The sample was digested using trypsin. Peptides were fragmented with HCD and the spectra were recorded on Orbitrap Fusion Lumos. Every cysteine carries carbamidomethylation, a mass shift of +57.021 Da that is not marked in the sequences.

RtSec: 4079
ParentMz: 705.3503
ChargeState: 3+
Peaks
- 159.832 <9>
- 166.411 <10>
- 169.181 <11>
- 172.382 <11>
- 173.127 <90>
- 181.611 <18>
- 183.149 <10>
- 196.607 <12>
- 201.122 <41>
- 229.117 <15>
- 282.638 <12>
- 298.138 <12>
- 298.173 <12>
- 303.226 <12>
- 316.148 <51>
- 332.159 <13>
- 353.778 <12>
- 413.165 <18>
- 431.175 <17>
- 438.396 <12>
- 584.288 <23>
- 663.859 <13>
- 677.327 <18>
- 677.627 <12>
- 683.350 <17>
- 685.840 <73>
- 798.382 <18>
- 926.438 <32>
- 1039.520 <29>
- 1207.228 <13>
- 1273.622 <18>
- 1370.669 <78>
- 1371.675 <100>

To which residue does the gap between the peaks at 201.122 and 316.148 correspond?
The peaks are 115.026 apart, matching aspartate (D) with residue mass 115.027.

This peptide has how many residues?
It contains 19 residues.

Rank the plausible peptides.
1. TVDIDSIPSFIQDVNTHGR - 0.99

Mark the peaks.
- 173.13: a2
- 201.12: b2
- 229.12: internal DI
- 298.14: b3-H2O
- 298.17: internal SIP
- 316.15: b3
- 332.16: internal PSF
- 431.18: internal DIDS
- 584.29: y5
- 677.33: y12-NH3²⁺
- 683.35: y6
- 685.84: y12²⁺
- 798.38: y7
- 926.44: y8
- 1039.52: y9
- 1273.62: y11
- 1370.67: y12
- 1371.68: y12 13C

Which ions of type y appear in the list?
y5, y6, y7, y8, y9, y11 and y12.

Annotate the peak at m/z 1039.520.
That peak, m/z 1039.520, is y9: the last 9 residues (IQDVNTHGR), charge 1+.